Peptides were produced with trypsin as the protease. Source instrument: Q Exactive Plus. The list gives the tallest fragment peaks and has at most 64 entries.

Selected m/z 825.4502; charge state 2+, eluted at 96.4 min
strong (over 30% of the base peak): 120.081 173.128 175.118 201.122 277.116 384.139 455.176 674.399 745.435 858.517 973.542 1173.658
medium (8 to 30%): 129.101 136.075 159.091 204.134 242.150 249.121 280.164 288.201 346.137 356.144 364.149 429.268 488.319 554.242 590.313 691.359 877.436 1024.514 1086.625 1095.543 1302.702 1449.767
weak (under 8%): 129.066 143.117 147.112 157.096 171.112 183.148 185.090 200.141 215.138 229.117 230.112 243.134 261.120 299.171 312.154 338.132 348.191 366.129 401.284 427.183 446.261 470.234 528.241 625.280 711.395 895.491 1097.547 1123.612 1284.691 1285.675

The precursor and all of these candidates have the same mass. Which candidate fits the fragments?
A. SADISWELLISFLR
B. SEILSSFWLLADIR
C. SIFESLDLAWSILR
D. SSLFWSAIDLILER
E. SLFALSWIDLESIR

Option: C; peptide: SIFESLDLAWSILR.

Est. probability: 99%
Ion assignments: 175.118 y1, 288.201 y2, 401.284 y3, 488.319 y4, 674.399 y5, 745.435 y6, 858.517 y7, 973.542 y8, 1086.625 y9, 1173.658 y10, 1302.702 y11, 1449.767 y12, 201.122 b2, 348.191 b3, 1284.691 y11-H2O, 1285.675 y11-NH3, 173.128 a2, 229.117 internal LD, 249.121 internal FE-CO, 277.116 internal FE, 346.137 internal FES-H2O, 364.149 internal FES, 120.081 imm F, 159.091 imm W